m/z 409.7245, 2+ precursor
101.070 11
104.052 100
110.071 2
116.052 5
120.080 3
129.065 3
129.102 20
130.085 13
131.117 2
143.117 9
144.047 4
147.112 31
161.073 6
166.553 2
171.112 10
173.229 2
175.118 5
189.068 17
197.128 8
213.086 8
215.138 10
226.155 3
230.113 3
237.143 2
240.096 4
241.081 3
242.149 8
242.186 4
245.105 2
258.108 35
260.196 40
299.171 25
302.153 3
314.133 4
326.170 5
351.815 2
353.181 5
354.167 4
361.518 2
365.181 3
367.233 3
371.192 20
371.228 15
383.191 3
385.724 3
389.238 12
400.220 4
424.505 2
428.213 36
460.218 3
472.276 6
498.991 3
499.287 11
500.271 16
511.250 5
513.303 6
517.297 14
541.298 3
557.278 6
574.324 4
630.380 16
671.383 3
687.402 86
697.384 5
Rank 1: MGLQEIK
Confidence: high, 99%
Other candidates: none
PTMs: none
Formula: C35H63N9O11S
Theoretical neutral mass: 817.4368 Da
Precursor error: -2.8 ppm
Share of listed intensity explained: 80%
Bond coverage: 6 of 6
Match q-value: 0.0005
Taxon: Flavobacterium johnsoniae
Assigned peaks: imm(Q) 101.07, imm(M) 104.05, y1-18 129.10, y1-17 130.09, GL-28 internal 143.12, y1 147.11, a2 161.07, GL internal 171.11, b2 189.07, QE-28 internal 230.11, QE-18 internal 240.10, LQ internal 242.15, y2-18 242.19, QE internal 258.11, y2 260.20, GLQ internal 299.17, b3 302.15, LQE-18 internal 353.18, LQE internal 371.19, y3-18 371.23, y3 389.24, GLQE internal 428.21, y4-18 499.29, y4-17 500.27, y4 517.30, y5 630.38, y6 687.40

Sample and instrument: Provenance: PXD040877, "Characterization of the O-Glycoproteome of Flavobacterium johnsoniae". This sample is of Flavobacterium johnsoniae UW101 origin. The sample: strain: UW101; extract: SDS-PAGE gel bands, trypsin digest. The protease used was trypsin. Data acquired on Orbitrap Fusion Lumos.